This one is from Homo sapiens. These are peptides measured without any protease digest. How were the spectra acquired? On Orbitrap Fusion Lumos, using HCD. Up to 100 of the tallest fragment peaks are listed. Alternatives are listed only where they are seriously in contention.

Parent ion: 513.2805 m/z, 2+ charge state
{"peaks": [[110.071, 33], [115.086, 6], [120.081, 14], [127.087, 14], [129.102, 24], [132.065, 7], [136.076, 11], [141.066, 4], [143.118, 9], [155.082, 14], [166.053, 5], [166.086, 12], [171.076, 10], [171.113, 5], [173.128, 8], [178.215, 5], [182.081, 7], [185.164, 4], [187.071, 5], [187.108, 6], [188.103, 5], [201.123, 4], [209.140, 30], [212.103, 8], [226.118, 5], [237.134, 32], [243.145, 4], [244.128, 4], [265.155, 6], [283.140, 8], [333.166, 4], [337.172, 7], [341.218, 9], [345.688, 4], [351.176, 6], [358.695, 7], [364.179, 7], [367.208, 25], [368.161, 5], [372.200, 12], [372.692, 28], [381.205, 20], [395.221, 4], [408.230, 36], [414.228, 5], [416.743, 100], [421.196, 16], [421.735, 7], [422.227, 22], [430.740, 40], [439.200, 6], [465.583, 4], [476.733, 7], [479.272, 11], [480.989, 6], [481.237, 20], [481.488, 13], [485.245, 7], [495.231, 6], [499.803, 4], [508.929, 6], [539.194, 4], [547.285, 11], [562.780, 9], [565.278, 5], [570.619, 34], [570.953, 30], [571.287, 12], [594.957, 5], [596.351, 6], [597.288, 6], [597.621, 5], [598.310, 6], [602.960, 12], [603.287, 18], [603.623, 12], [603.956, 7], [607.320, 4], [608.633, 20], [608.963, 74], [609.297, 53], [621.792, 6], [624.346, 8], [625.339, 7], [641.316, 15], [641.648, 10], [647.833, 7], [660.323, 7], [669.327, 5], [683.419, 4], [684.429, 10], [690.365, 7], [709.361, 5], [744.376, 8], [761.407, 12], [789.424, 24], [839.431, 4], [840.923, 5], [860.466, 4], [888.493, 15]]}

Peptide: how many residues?
The peptide has 9 residues.

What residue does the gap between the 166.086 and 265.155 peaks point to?
That is a gap of 99.069, so it matches valine (V) (residue mass 99.068).

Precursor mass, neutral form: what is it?
Subtract 1.00728 from the m/z and multiply the result by 2: 1024.546 Da.

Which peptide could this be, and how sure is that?
HVNKPNAVF
Assignment confidence: 99%

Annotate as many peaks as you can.
- imm H, 110.071
- imm F, 120.081
- y_1, 166.086
- a_2, 209.140
- b_2, 237.134
- y_2, 265.155
- internal PNA, 283.140
- b_3-H2O, 333.166
- b_6-NH3++, 337.172
- b_6++, 345.688
- b_3, 351.176
- b_7-H2O++, 372.200
- b_7-NH3++, 372.692
- b_7++, 381.205
- y_7++, 395.221
- b_8-H2O++, 421.735
- b_8-NH3++, 422.227
- b_8++, 430.740
- b_4, 479.272
- y_5, 547.285
- b_6, 690.365
- b_7-NH3, 744.376
- b_7, 761.407
- y_7, 789.424
- b_8, 860.466
- y_8, 888.493